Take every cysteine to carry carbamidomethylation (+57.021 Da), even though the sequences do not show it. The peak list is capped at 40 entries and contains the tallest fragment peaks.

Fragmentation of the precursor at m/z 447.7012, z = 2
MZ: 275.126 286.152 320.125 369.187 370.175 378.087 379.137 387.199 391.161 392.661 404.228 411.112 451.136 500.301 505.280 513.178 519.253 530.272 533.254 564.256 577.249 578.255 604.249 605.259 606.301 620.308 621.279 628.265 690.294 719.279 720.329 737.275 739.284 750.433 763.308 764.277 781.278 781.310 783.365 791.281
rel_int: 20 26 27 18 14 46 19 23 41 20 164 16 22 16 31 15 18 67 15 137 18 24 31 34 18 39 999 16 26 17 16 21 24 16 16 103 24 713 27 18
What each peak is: [(286.152, "y2-NH3"), (387.199, "y3-NH3"), (391.161, "y6²⁺"), (404.228, "y3"), (564.256, "y4"), (604.249, "y5-NH3"), (621.279, "y5"), (763.308, "y6-H2O"), (764.277, "y6-NH3"), (781.310, "y6")]
Interpretation: LCGCTQR
Confidence: 98%
PTMs: only the fixed ones; Formula: C33H59N13O12S2; Mass error: +3.5 ppm; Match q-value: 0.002; Stretches of unproven order: T5-R7

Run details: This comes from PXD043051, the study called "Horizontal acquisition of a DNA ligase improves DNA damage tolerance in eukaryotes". The material is from Adineta vaga. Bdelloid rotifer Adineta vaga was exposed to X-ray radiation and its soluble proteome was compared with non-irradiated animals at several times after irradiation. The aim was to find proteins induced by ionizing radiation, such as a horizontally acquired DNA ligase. Sample details: material: whole animal soluble protein extract. The peptides result from digestion with trypsin. The experiment used timsTOF Pro as its mass spectrometer.